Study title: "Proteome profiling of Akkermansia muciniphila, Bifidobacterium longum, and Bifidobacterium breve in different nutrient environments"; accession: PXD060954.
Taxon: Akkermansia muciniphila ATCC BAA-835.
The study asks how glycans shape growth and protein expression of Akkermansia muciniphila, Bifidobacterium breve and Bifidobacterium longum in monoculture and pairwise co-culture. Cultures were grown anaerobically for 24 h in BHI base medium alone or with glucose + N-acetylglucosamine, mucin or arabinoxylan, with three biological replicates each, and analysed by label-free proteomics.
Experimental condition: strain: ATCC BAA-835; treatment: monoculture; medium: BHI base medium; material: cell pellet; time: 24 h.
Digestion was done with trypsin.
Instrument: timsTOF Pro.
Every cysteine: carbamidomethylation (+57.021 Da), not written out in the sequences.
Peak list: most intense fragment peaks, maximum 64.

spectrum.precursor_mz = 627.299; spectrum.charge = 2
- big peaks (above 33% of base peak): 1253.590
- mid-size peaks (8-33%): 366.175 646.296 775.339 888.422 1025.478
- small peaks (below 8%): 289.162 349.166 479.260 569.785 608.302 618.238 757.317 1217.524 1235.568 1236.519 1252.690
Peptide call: DIHIEPMENR
Estimated probability: 99%
Mods: none | Intensity explained: 93% | Backbone bonds with an ion: 6 of 9 | Neutral mass: 1252.583 Da | Order not shown by the fragments: P6-E8, N9-R10
Fragment matches: 289.162 (y2) | 646.296 (y5) | 775.339 (y6) | 888.422 (y7) | 1025.478 (y8) | 569.785 (y9++) | 366.175 (b3) | 479.260 (b4) | 608.302 (b5) | 1253.590 (precursor)